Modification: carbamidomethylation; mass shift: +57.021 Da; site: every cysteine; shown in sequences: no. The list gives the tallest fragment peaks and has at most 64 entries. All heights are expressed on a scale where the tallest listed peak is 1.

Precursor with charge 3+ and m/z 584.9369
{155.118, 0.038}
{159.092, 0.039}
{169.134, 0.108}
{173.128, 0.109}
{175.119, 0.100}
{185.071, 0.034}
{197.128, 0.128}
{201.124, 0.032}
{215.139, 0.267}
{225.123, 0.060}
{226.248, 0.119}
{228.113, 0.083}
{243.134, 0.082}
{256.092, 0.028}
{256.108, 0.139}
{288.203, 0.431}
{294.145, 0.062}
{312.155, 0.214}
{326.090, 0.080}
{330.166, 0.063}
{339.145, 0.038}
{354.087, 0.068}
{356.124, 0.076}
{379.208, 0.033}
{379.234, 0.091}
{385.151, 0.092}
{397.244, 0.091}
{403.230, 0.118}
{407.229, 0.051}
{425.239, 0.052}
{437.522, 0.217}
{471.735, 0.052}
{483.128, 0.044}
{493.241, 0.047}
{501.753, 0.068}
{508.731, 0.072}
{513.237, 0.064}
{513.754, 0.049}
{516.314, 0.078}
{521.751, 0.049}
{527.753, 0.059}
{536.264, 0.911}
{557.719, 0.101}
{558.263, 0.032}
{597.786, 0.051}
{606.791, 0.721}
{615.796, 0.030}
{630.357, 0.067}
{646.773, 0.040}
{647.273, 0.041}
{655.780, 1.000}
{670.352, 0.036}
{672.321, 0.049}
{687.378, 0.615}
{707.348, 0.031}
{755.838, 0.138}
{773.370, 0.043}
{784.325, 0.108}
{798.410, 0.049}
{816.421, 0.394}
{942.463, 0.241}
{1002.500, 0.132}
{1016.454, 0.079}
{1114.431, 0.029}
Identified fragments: y1 at 175.119, y3 at 379.208, y9 at 1114.431, y9++ at 557.719, y11++ at 655.780, y13++ at 755.838, b2 at 243.134, b3 at 330.166, y6-H3PO4 at 672.321, y7-H3PO4 at 773.370, y9-H3PO4 at 1016.454, y9-H3PO4++ at 508.731, y10-H3PO4++ at 558.263, y11-H3PO4++ at 606.791, y11-H2O++ at 646.773, y11-NH3++ at 647.273, b2-H2O at 225.123, b3-H2O at 312.155, b4-H2O at 425.239, a2 at 215.139, int SIPV at 397.244
Possible identities:
1. ELSIPVDQTSHS(+79.97)FGR: 0.50
2. ELSIPVDQTS(+79.97)HSFGR: 0.45
Positional isomers that this scan does not fully resolve.

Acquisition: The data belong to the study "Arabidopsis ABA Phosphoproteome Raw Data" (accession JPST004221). The sample was sourced from Arabidopsis thaliana. Recorded for this sample: strain: Col-0; genotype: wild type; material: root; treatment: abscisic acid (ABA); dose: 50 µM; time: 0 min; extract: phosphopeptide enrichment (HAMMOC). enzyme=trypsin. The instrument in this experiment was Q Exactive; ions were fragmented by HCD.